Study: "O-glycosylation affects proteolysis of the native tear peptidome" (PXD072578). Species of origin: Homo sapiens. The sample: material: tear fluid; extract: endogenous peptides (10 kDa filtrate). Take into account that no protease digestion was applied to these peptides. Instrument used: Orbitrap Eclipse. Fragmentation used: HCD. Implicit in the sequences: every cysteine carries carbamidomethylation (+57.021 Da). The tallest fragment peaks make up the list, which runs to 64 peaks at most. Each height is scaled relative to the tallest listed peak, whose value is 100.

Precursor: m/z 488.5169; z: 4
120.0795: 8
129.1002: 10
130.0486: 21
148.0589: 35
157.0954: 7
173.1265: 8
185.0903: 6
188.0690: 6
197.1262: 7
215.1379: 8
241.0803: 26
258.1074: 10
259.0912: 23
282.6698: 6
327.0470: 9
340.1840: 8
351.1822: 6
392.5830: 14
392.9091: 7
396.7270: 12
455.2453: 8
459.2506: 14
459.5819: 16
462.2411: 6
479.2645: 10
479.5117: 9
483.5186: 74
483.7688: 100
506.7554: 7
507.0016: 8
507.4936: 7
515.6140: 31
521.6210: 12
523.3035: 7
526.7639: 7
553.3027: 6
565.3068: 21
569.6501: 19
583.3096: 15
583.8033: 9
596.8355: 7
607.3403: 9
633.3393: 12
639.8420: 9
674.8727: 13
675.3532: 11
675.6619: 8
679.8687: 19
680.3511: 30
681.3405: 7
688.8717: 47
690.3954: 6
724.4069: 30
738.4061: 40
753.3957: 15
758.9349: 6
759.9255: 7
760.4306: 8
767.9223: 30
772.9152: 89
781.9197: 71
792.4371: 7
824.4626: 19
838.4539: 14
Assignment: GHRQLSLPRFPSVSLQE
Confidence: 99%
Mods: none; Chemical formula: C86H139N27O25; Calculated mass: 1950.0435 Da; Matched intensity: 42%; Bond coverage: 11 of 16; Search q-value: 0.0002; Protein's organism: Homo sapiens; Measured neutral mass: 1950.038 Da; Order taken from the database: G1-R3, Q4-L5, P8-R9, P11-S12
Annotation:
148.0589 y1
680.3511 y12^2
351.1822 b3
340.1840 b6^2
792.4371 b7
396.7270 b7^2
523.3035 b9^2
596.8355 b10^2
688.8717 b12^2
459.5819 b12^3
738.4061 b13^2
781.9197 b14^2
521.6210 b14^3
838.4539 b15^2
130.0486 y1-H2O
258.1074 y2-H2O
259.0912 y2-NH3
679.8687 b12-H2O^2
772.9152 b14-H2O^2
120.0795 F immonium